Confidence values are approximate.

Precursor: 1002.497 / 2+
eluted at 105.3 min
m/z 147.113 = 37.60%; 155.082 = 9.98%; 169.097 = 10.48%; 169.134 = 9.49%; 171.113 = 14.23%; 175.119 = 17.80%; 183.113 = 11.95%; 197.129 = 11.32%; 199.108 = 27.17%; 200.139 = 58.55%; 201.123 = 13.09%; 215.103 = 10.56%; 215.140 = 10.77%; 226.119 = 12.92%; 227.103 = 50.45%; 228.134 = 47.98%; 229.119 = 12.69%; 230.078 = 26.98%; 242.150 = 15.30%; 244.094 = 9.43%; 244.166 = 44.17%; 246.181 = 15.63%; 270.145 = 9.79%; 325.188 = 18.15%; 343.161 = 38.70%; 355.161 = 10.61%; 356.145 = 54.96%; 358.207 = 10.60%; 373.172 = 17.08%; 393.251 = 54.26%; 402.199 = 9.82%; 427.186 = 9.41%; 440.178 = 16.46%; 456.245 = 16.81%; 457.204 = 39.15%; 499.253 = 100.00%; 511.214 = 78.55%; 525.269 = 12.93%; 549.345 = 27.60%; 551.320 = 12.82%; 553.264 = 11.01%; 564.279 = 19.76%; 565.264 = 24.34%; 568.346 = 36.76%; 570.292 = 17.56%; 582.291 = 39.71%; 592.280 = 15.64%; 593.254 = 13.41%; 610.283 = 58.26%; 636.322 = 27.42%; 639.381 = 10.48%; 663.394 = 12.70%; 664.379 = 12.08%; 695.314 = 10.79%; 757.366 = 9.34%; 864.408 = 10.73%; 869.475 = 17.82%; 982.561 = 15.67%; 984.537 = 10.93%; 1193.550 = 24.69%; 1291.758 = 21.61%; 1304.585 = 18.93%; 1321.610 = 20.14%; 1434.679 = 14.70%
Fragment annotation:
200.139 a2
228.134 b2
343.161 internal IND
402.199 y4
440.178 b4-NH3
456.245 internal INDL
457.204 b4
499.253 y5
553.264 b5-NH3
570.292 b5
636.322 y6
864.408 y8
1193.550 y11
1304.585 y12-NH3
1321.610 y12
1434.679 y13
Suggested sequence: NINDLLQSNQVEHPPSAQ (98%)
PTMs: none
Chemical formula: C84H134N26O31
Bond coverage: 9 of 17
Protein match: Heat shock factor-binding protein 1 (hsb-1, Q9U3B7)
Residues: 63-80
Residues whose order the peaks leave open: N1-I2, N3-D4, S8-Q10, V11-E12, P15-Q18

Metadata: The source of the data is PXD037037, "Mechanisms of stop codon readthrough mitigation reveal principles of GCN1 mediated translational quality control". Species in the dataset: Caenorhabditis elegans and Homo sapiens. Cleavage enzyme: trypsin. Setup: Q Exactive HF, HCD.